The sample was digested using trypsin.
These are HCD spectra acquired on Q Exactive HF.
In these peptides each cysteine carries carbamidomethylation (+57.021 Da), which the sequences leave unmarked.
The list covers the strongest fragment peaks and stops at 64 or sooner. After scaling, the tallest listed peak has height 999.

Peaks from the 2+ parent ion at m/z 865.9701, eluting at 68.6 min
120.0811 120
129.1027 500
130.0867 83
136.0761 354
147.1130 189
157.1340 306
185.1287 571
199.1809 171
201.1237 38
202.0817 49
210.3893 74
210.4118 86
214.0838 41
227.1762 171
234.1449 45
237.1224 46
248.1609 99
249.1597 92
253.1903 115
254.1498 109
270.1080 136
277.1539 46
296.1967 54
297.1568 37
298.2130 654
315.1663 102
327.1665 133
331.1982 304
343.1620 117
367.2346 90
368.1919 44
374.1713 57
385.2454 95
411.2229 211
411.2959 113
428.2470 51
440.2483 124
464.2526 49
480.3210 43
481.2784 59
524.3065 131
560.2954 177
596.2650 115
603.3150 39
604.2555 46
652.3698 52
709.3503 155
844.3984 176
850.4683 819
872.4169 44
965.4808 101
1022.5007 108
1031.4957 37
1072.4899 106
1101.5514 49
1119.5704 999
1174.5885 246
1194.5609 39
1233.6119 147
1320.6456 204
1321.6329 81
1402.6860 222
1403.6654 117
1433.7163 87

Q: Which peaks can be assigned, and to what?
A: 147.1130 [y1+ +K] | 248.1609 [y2+ +T] | 411.2229 [y3+ +Y] | 524.3065 [y4+ +I] | 652.3698 [y6+ +GA] | 850.4683 [y8+ +PT] | 1119.5704 [y11+ +PGN[+0.9840]] | 560.2954 [y11++] | 1233.6119 [y12+ +N] | 1320.6456 [y13+ +S] | 1433.7163 [y14+ +L] | 185.1287 [b2+ +AI] | 298.2130 [b3+ +I] | 411.2959 [b4+ +L] | 129.1027 [y1-H2O+] | 130.0867 [y1-NH3+] | 1101.5514 [y11-H2O+] | 480.3210 [b5-H2O+] | 157.1340 [a2+] | 199.1809 [internal-II-CO] | 201.1237 [internal-LS] | 202.0817 [internal-SN] | 227.1762 [internal-II] | 249.1597 [internal-IY-CO] | 270.1080 [internal-PGN[+0.9840]] | 277.1539 [internal-IY] | 297.1568 [internal-LSN-H2O] | 315.1663 [internal-LSN] | 327.1665 [internal-PTGA] | 440.2483 [internal-PTGAI] | 603.3150 [internal-PTGAIY] | 136.0761 [immonium Y]

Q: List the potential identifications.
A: AIILSNPGN[+0.9840]PTGAIYTK
Probability correct: 99%

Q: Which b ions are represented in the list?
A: b2, b3 and b4.

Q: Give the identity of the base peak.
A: It is y11+ at m/z 1119.5704: the last 11 residues (PGNPTGAIYTK), charge 1+.